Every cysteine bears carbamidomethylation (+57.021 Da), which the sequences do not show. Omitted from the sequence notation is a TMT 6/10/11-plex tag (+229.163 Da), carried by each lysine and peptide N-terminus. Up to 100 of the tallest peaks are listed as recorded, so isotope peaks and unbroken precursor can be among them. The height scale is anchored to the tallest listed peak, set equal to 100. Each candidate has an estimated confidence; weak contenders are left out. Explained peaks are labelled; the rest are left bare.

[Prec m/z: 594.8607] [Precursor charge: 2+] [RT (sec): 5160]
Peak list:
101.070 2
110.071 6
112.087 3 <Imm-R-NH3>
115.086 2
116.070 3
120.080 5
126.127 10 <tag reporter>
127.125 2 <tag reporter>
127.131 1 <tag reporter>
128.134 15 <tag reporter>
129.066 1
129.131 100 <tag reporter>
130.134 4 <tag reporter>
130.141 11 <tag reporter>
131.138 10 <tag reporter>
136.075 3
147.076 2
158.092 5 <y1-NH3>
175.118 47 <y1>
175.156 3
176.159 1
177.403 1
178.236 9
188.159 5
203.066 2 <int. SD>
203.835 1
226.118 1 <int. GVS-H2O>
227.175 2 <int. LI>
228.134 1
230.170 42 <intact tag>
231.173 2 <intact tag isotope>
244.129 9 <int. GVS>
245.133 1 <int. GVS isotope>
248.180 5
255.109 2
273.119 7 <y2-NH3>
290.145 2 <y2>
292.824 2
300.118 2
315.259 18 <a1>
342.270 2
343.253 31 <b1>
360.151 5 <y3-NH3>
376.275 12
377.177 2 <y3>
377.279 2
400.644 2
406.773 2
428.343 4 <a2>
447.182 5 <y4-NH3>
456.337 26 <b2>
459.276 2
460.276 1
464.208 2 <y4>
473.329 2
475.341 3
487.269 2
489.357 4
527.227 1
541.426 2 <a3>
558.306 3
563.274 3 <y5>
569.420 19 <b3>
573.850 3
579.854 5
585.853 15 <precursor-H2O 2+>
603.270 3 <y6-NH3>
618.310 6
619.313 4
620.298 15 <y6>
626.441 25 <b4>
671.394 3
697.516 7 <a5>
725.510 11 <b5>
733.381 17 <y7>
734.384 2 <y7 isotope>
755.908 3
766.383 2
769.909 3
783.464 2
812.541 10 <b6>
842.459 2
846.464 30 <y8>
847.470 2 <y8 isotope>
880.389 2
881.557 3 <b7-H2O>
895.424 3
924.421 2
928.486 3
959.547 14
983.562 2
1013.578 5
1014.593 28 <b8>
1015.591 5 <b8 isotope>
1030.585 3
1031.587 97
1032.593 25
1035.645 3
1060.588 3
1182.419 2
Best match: LLIGVSSDR (prob. 0.99)
Modifications: only the fixed ones | Elemental formula: C49[13C]4H94N13[15N]O16 | Backbone bonds with an ion: 8 of 8 | Source protein: ATP synthase subunit gamma (ATP5F1C, A0ABI7YGW2) | Location: 92-100 | Neutral mass: 1187.707 Da | Specificity: one end was not made by the enzyme

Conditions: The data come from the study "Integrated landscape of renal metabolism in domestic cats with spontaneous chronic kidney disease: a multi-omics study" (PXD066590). The sample analysed here came from Felis catus. Sample details: material: kidney cortex. Proteolytic enzyme: trypsin. The instrument was Orbitrap Fusion Lumos.